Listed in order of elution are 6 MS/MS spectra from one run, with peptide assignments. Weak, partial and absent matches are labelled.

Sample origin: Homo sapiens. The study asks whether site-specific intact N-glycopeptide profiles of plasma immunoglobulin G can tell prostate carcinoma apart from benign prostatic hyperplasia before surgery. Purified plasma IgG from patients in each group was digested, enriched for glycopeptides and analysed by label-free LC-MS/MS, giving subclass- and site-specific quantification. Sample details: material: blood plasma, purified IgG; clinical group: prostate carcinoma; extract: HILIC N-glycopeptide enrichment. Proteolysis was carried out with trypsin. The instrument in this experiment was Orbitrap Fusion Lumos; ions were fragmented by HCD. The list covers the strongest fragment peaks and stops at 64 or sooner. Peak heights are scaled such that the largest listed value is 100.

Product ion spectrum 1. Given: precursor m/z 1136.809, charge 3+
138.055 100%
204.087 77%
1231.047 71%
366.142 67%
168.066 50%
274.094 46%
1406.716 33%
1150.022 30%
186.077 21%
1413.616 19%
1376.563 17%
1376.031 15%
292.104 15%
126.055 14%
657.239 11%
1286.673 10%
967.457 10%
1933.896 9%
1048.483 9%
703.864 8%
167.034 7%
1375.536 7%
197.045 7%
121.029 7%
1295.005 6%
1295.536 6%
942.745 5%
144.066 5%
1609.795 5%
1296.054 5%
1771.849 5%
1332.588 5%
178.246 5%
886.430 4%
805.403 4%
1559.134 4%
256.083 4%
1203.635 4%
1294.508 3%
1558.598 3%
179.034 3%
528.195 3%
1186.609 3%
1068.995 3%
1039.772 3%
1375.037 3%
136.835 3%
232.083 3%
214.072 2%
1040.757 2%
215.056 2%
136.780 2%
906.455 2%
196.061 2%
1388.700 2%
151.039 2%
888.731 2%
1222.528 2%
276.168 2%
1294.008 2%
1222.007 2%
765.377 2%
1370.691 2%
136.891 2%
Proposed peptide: unidentified

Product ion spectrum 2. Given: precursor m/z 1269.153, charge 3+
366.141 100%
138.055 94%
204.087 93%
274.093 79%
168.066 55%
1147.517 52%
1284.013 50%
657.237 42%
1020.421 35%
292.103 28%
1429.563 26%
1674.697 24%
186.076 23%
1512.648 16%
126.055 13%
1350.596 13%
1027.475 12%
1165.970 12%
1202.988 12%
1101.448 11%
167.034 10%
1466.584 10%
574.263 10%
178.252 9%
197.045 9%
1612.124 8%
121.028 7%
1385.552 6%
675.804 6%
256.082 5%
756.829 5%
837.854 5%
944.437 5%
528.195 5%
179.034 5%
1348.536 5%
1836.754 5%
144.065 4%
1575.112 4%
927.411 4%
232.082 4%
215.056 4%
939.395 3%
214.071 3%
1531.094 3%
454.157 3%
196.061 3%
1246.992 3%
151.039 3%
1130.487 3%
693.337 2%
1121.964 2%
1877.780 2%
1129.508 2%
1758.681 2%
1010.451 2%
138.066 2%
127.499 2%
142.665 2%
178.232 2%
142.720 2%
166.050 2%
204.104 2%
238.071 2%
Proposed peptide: unassigned

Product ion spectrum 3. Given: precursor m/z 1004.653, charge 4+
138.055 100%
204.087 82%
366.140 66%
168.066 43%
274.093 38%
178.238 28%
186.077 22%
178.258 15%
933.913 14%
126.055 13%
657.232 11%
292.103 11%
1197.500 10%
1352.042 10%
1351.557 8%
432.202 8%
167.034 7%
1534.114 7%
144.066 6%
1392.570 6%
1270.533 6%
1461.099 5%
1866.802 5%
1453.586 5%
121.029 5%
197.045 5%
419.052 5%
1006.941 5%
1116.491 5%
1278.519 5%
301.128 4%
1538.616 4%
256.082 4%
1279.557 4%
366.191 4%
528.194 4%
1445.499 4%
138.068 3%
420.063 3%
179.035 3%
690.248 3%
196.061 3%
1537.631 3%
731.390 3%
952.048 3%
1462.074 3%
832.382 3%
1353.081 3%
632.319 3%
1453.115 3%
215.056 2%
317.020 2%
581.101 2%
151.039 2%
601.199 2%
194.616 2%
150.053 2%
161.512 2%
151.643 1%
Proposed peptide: HYTN[Glycan:HexNAc4Hex5Fuc1NeuAc2]SSQDVTVPC[Carbamidomethyl]R at M+1
How sure: 90%
Matched intensity: 70%
Residues whose order the peaks leave open: H1-Y2, T3-D8, T10-V11, P12-R14
Annotated peaks: HexNAc fragment oxonium 138.055, HexNAc oxonium 204.087, HexHexNAc oxonium 366.140, HexNAc-2H2O oxonium 168.066, NeuAc-H2O oxonium 274.093, HexNAc-H2O oxonium 186.077, Y1 2+ 933.913, HexHexNAcNeuAc oxonium 657.232, NeuAc oxonium 292.103, Y4 2+ 1197.500, y3 432.202, HexNAc fragment oxonium 144.066, Y1 1866.802, Y1+Fuc 2+ 1006.941, Y3 2+ 1116.491, Y5 2+ 1278.519, b2 301.128, y6 2+ 366.191, Hex2HexNAc oxonium 528.194, y6 731.390, Y0 2+ 832.382, y5 632.319

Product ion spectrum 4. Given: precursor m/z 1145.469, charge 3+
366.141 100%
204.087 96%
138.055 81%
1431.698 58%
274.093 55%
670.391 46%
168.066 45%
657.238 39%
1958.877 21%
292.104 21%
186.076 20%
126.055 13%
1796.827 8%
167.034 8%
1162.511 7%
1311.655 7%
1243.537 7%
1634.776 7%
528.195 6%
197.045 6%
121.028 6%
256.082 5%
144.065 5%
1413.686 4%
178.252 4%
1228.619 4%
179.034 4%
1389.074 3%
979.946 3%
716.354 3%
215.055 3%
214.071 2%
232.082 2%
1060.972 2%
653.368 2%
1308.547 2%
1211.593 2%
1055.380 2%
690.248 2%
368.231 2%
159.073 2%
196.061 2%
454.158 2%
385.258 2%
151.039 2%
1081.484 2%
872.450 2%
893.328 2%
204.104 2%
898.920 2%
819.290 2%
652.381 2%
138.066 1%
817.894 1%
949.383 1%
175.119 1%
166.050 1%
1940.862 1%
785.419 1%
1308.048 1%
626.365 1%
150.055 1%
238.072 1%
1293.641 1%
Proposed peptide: EN[Glycan:HexNAc4Hex5NeuAc2]ISDPTSPLR at M+1
How sure: 90%
Matched intensity: 85%
Residues whose order the peaks leave open: E1-I3, P6-S8, P9-L10
Annotated peaks: HexHexNAc oxonium 366.141, HexNAc oxonium 204.087, HexNAc fragment oxonium 138.055, Y1 1431.698, NeuAc-H2O oxonium 274.093, y6 670.391, HexNAc-2H2O oxonium 168.066, HexHexNAcNeuAc oxonium 657.238, Y4 1958.877, NeuAc oxonium 292.104, HexNAc-H2O oxonium 186.076, Y3 1796.827, Y2 1634.776, Hex2HexNAc oxonium 528.195, HexNAc fragment oxonium 144.065, Y0 1228.619, Y4 2+ 979.946, Y1 2+ 716.354, Y5 2+ 1060.972, y6-NH3 653.368, y3-NH3 368.231, y3 385.258, y8 872.450, Y3 2+ 898.920, y6-H2O 652.381, Y2 2+ 817.894, y1 175.119, y7 785.419

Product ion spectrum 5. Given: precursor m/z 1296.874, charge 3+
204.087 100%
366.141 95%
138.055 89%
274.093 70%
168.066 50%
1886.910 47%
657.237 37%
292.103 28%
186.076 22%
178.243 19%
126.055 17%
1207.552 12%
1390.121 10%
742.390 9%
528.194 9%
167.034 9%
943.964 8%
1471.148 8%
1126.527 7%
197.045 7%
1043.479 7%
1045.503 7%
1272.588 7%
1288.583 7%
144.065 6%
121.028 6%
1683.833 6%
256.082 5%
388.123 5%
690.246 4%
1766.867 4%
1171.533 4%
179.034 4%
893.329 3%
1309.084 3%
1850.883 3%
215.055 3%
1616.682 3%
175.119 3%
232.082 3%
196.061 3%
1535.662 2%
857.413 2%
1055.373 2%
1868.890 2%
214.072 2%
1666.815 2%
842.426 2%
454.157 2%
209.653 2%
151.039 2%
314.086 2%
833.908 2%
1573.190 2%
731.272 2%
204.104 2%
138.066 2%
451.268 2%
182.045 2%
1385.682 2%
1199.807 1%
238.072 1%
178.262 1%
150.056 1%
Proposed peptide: LAN[Glycan:HexNAc4Hex5NeuAc2]LTQGEDQYYLR
How sure: 90%
Matched intensity: 81%
Residues whose order the peaks leave open: L1-N3, G7-E8, Q10-Y11, Y12-L13
Annotated peaks: HexNAc oxonium 204.087, HexHexNAc oxonium 366.141, HexNAc fragment oxonium 138.055, NeuAc-H2O oxonium 274.093, HexNAc-2H2O oxonium 168.066, Y1 1886.910, HexHexNAcNeuAc oxonium 657.237, NeuAc oxonium 292.103, HexNAc-H2O oxonium 186.076, Y4 2+ 1207.552, y5 742.390, Hex2HexNAc oxonium 528.194, Y1 2+ 943.964, Y3 2+ 1126.527, y8 1043.479, Y2 2+ 1045.503, y10 1272.588, Y5 2+ 1288.583, HexNAc fragment oxonium 144.065, Y0 1683.833, y9 1171.533, y1 175.119, y6 857.413, Y0 2+ 842.426, y3 451.268, y11 1385.682

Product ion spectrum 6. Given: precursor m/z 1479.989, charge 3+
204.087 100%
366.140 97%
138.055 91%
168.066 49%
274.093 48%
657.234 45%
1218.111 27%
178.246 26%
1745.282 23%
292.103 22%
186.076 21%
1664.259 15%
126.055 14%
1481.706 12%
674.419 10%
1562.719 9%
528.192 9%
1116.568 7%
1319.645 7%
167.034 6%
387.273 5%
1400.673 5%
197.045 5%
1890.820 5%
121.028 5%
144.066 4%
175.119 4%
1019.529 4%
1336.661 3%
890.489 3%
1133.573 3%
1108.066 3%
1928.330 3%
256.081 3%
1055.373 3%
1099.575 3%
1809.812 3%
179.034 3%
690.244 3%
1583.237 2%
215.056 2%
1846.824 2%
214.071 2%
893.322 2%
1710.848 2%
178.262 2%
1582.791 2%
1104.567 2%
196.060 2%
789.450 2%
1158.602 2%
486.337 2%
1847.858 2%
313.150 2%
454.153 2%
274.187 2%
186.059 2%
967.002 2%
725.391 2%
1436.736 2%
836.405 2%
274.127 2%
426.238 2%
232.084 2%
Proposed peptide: LDAPTNLQFVN[Glycan:HexNAc4Hex5NeuAc2]ETDSTVLVR at M+1
How sure: 90%
Matched intensity: 79%
Residues whose order the peaks leave open: L1-A3, P4-L7, Q8-V10, S15-T16
Annotated peaks: HexNAc oxonium 204.087, HexHexNAc oxonium 366.140, HexNAc fragment oxonium 138.055, HexNAc-2H2O oxonium 168.066, NeuAc-H2O oxonium 274.093, HexHexNAcNeuAc oxonium 657.234, Y1 2+ 1218.111, NeuAc oxonium 292.103, HexNAc-H2O oxonium 186.076, Y4 2+ 1481.706, y6 674.419, Y5 2+ 1562.719, Hex2HexNAc oxonium 528.192, y10-NH3 1116.568, Y2 2+ 1319.645, y3 387.273, Y3 2+ 1400.673, HexNAc fragment oxonium 144.066, y1 175.119, y9 1019.529, y8 890.489, y10 1133.573, b10 1099.575, y7 789.450, y4 486.337, int PTN 313.150, y2 274.187, y17 2+ 967.002, b7 725.391, b8-NH3 836.405